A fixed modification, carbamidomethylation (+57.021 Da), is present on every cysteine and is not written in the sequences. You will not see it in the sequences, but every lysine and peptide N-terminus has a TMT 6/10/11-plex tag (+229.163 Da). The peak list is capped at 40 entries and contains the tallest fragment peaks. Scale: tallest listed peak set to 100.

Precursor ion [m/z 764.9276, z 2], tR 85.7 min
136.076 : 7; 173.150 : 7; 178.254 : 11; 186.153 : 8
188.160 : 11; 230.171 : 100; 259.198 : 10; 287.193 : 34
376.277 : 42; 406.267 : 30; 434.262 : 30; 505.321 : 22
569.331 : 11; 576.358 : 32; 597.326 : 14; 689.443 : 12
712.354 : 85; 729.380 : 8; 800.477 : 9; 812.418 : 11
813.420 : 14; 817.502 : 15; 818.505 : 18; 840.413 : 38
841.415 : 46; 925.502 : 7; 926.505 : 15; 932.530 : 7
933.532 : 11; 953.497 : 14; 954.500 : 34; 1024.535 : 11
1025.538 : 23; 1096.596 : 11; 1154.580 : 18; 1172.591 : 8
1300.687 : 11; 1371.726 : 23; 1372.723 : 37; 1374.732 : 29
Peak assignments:
376.277  y1 +K
505.321  y2 +E
576.358  y3 +A
689.443  y4 +L
817.502  y5 +Q
932.530  y6 +D
287.193  b1 +G
434.262  b2 +F
597.326  b3 +Y
712.354  b4 +D
840.413  b5 +Q
953.497  b6 +L
1024.535  b7 +A
800.477  y5-17
259.198  a1
406.267  a2
569.331  a3
812.418  a5
925.502  a6
136.076  imm(Y)
230.171  intact tag
Peptide call: GFYDQLAEK (99%)
Elemental formula: C65[13C]8H111N13[15N]2O20
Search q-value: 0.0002
Organism: Desulfitobacterium hafniense

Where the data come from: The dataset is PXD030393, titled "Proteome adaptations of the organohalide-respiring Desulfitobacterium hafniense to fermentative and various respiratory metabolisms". organism=Desulfitobacterium hafniense DCB-2. The sample: strain: DCB-2; material: cells; extract: OFF-Gel peptide fraction; fraction: 02. Enzymatic digestion was performed using trypsin. Which instrument and fragmentation? Orbitrap Fusion Lumos and HCD.